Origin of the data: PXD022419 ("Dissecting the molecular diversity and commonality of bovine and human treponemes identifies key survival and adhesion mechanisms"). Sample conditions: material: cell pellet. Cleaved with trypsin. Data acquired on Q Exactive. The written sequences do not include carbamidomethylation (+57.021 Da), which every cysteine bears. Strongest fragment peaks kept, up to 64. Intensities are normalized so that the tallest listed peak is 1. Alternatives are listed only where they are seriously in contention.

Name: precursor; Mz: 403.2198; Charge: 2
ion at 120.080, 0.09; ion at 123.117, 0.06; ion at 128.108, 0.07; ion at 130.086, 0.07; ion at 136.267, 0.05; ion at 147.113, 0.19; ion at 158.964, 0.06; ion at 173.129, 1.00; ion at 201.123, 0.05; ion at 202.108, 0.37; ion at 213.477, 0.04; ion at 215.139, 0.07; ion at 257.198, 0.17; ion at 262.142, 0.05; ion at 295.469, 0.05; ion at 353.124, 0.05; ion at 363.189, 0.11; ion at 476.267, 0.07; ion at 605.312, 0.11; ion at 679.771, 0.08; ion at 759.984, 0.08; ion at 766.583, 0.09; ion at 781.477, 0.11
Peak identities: 147.113: y1, 262.142: y2, 363.189: y3, 476.267: y4, 605.312: y5, 201.123: b2, 130.086: y1-NH3, 173.129: a2, 215.139: LT internal
Candidate: SIELTDK
How sure: near certain
Other contenders: none
PTMs: none
Chemical formula: C34H60N8O14
Calculated monoisotopic mass: 804.4229 Da
Error: +2.7 ppm
Matched intensity: 56%
Backbone bonds with an ion: 5 of 6
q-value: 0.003
From protein: Uncharacterized protein (HMPREF9195_02007, A0AA87NQ10)
Position in protein: 128-134
Measured neutral mass: 804.425 Da
Order not shown by the fragments: S1-I2